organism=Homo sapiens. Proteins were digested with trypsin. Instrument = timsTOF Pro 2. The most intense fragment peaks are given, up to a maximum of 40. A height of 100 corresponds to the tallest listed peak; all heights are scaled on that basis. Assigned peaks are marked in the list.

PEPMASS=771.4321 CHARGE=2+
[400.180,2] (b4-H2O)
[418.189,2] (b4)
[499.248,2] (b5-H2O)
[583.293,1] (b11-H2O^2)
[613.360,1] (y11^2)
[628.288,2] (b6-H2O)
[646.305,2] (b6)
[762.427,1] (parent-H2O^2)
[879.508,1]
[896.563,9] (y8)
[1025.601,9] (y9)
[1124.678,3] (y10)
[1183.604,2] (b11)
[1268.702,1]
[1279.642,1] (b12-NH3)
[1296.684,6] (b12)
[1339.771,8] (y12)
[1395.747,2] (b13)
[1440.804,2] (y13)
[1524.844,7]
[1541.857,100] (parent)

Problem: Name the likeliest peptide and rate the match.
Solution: TTNTVEPLRGNLVK (firm, 99%)

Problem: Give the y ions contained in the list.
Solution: y8, y9, y10, y11, y12 and y13.